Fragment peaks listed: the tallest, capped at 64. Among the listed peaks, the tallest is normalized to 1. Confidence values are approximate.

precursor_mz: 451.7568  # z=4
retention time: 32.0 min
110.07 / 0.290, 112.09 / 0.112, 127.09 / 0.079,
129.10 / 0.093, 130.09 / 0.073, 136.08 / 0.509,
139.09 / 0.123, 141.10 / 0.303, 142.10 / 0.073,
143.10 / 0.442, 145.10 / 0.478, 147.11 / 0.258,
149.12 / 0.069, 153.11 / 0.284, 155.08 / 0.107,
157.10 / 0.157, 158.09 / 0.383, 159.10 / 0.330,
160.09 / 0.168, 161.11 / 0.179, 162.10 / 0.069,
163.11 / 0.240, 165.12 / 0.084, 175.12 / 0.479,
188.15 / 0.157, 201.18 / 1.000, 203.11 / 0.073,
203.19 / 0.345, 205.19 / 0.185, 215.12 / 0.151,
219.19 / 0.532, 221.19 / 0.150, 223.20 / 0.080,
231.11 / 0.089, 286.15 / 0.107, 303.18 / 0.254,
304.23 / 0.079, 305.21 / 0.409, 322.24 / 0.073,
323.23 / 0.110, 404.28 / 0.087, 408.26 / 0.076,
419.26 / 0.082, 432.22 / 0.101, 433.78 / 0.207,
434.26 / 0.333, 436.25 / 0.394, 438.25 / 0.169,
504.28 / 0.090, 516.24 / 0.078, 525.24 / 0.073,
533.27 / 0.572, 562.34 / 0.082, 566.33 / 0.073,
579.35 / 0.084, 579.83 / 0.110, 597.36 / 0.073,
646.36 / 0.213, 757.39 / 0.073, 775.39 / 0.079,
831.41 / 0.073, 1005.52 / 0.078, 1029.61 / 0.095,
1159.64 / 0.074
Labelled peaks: 175.12: y1 +R, 303.18: y2 +Q, 432.22: y3 +E, 533.27: y4 +T, 646.36: y5 +I, 775.39: y6 +E, 434.26: b1 +[+304.2054]-E, 433.78: b2^2 +K[+304.2054], 1029.61: b3 +Y, 579.83: b4^2 +E, 158.09: y1-NH3, 286.15: y2-NH3, 516.24: y4-NH3, 757.39: y6-H2O, 112.09: imm R-NH3, 136.08: imm Y, 305.21: intact tag
Best hit: [+304.2054]-EK[+304.2054]YEITEQR
P(correct): 99%
Competing matches: none found
Molecular formula: C65[13C]14H130N20[15N]2O25 | Mass error: -0.4 ppm | Bond coverage: 8 of 8 | Protein: Large ribosomal subunit protein eL6 (RPL6, Q02878) | Protein positions: 238-246

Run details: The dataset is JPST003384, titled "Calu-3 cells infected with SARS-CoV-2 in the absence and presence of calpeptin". Sample: Homo sapiens. Sample conditions: strain: Calu-3; material: cells. The digestion used trypsin. MS instrument: TripleTOF 5600.